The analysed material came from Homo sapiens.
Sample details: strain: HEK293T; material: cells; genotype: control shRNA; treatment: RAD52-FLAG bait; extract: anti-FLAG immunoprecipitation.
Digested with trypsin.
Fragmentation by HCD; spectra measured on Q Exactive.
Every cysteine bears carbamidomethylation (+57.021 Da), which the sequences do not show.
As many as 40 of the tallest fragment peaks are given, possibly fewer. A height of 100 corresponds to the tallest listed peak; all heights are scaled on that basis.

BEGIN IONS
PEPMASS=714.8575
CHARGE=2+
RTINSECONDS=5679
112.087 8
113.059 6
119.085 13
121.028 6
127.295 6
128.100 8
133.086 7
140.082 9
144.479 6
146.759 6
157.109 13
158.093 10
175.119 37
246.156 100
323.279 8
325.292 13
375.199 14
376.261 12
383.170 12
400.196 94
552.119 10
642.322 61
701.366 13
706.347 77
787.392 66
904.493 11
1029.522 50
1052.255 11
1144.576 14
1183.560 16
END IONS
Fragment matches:
175.119,y1
246.156,y2
375.199,y3
787.392,y7
1029.522,y9
400.196,b3
642.322,b5
1183.560,b10
157.109,y1-H2O
158.093,y1-NH3
383.170,b3-NH3
706.347,precursor-NH3++
112.087,immonium R-NH3
Sequence: RQDLEPSVEEAR
ID confidence: 0.90
Other candidates: -
Modified residues: none | Bonds covered: 5 of 11 | Species: Homo sapiens | Neutral mass: 1427.700 Da